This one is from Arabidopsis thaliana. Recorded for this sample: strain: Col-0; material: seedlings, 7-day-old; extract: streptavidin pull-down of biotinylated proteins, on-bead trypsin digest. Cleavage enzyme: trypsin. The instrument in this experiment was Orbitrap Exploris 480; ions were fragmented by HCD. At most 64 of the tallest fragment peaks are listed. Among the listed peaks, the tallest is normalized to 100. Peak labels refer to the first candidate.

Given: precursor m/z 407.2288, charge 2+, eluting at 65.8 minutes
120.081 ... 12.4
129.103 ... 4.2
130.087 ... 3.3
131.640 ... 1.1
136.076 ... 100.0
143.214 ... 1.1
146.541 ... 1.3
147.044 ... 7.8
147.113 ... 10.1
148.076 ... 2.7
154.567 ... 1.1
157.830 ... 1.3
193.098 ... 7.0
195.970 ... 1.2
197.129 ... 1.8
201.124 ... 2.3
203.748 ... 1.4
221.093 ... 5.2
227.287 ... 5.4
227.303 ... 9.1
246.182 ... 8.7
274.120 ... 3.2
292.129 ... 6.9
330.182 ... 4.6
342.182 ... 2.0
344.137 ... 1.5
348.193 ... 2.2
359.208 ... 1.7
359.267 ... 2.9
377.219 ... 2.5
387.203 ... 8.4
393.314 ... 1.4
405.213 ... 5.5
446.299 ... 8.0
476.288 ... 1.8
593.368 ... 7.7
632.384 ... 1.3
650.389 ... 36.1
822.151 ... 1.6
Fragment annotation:
m/z 147.113: y1
m/z 246.182: y2
m/z 359.267: y3
m/z 446.299: y4
m/z 593.368: y5
m/z 650.389: y6
m/z 221.093: b2
m/z 129.103: y1-H2O
m/z 130.087: y1-NH3
m/z 632.384: y6-H2O
m/z 193.098: a2
m/z 201.124: internal-SL
m/z 274.120: internal-GFS-H2O
m/z 292.129: internal-GFS
m/z 330.182: internal-FSL-H2O
m/z 348.193: internal-FSL
m/z 405.213: internal-GFSL
m/z 120.081: F immonium
m/z 136.076: Y immonium
Call: YGFSLVK
Assignment confidence: confident, 99%
Mods: none
Elemental formula: C40H60N8O10
Calculated mass: 812.4432 Da
Precursor error: -0.2 ppm
Cleavages seen: 6 of 6
Observed mass: 812.443 Da
Order not shown by the fragments: none